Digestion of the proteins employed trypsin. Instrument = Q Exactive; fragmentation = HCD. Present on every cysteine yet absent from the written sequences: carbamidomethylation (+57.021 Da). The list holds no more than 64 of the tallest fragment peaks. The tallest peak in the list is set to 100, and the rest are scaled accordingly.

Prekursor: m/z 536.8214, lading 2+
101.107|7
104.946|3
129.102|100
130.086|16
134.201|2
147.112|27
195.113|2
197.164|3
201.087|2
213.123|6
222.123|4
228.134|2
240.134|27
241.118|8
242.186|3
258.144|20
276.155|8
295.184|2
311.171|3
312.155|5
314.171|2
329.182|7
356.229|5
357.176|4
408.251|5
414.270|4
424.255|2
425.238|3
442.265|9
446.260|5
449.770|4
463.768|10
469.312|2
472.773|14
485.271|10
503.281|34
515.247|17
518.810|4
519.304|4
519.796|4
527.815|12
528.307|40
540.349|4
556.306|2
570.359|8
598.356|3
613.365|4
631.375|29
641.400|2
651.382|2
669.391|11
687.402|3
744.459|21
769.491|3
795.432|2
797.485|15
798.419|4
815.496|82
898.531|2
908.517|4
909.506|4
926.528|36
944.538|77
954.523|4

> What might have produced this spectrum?
KEALKGGLEK
P(correct): 99%
Alternative assignments: n/a

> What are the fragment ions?
147.112 is y1, 276.155 is y2, 446.260 is y4, 503.281 is y5, 631.375 is y6, 744.459 is y7, 815.496 is y8, 408.251 is y8^2, 944.538 is y9, 472.773 is y9^2, 258.144 is b2, 329.182 is b3, 442.265 is b4, 570.359 is b5, 797.485 is b8, 926.528 is b9, 463.768 is b9^2, 129.102 is y1-18, 130.086 is y1-17, 485.271 is y5-18, 613.365 is y6-18, 240.134 is b2-18, 241.118 is b2-17, 311.171 is b3-18, 312.155 is b3-17, 424.255 is b4-18, 425.238 is b4-17, 908.517 is b9-18, 909.506 is b9-17, 101.107 is a1, 414.270 is a4, 769.491 is a8, 898.531 is a9, 527.815 is precursor-18^2, 528.307 is precursor-17^2, 201.087 is internal-EA, 228.134 is internal-GGL, 242.186 is internal-LK, 314.171 is internal-EAL, 356.229 is internal-LKGG, 357.176 is internal-GGLE

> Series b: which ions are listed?
b2, b3, b4, b5, b8 and b9.